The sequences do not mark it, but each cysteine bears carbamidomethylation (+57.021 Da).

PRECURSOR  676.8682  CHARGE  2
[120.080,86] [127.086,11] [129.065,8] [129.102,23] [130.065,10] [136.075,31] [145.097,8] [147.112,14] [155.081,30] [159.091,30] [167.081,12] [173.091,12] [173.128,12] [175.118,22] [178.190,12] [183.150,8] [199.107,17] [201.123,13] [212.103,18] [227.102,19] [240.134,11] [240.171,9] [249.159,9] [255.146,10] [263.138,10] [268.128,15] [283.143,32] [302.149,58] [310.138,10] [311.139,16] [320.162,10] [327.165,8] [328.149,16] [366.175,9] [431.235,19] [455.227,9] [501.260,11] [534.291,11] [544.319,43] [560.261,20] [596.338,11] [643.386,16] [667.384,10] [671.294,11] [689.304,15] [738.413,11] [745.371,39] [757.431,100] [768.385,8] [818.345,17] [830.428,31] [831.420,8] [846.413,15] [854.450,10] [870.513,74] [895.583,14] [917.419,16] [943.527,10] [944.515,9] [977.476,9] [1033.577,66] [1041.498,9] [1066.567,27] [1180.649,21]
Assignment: ATFYLNVLQQR (prob. 99%)
PTMs: none | Formula: C62H97N17O17 | Monoisotopic mass: 1351.7248 Da | Precursor mass error: -2.2 ppm | Matched intensity: 50% | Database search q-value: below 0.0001 | From protein: Coatomer subunit gamma-2 (COPG2, Q9UBF2) | Neutral mass: 1351.722 Da
Marked peaks: [(175.118, "y1"), (431.235, "y3"), (544.319, "y4"), (643.386, "y5"), (757.431, "y6"), (870.513, "y7"), (1033.577, "y8"), (1180.649, "y9"), (173.091, "b2"), (320.162, "b3"), (155.081, "b2-H2O"), (302.149, "b3-H2O"), (145.097, "a2"), (283.143, "internal-FY-CO"), (311.139, "internal-FY"), (120.080, "immonium F"), (136.075, "immonium Y")]

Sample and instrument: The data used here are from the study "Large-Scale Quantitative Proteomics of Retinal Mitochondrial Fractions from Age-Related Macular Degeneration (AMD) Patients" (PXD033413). Sample origin: Homo sapiens. Experimental condition: material: retinal pigment epithelium, organelle-enriched fraction; clinical group: early AMD (Minnesota Grading System stage 2). Digestion was done with trypsin. Acquired on Orbitrap Fusion Lumos.